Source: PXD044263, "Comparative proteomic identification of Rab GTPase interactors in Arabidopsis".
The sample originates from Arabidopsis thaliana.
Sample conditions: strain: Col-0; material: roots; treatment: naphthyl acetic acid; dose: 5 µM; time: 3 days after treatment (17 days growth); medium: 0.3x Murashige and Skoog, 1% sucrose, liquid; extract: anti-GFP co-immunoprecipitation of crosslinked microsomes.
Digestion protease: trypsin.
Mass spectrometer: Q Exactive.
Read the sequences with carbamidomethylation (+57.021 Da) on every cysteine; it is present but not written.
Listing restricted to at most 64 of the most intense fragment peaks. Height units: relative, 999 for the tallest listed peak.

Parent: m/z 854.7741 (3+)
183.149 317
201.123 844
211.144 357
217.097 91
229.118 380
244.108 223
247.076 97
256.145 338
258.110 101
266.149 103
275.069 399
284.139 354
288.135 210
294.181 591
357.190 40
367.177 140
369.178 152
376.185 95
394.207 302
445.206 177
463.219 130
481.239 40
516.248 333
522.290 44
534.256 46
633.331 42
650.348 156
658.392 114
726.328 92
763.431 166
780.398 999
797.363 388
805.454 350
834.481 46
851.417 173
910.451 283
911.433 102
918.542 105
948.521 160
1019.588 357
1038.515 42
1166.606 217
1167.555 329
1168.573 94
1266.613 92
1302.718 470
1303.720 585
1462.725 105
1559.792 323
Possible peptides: {"DIFSAIGWIPPAQSMNAIQEVFK": "99%"}
PTMs: none | Explained intensity: 54% | Residues the ladder does not order: D1-I2, I6-I9, P11-Q13, S14-M15, E20-V21, F22-K23
Annotation: {"294.181": "y2", "522.290": "y4", "650.348": "y5", "763.431": "y6", "834.481": "y7", "948.521": "y8", "1166.606": "y10", "1462.725": "y13", "1559.792": "y14", "780.398": "y14++", "229.118": "b2", "376.185": "b3", "463.219": "b4", "534.256": "b5", "633.331": "y5-NH3", "445.206": "b4-H2O", "516.248": "b5-H2O", "201.123": "a2", "183.149": "internal-IP-CO", "211.144": "internal-IP", "244.108": "internal-GW", "258.110": "internal-QE", "266.149": "internal-PPA", "357.190": "internal-IGW", "394.207": "internal-PPAQ", "481.239": "internal-PPAQS"}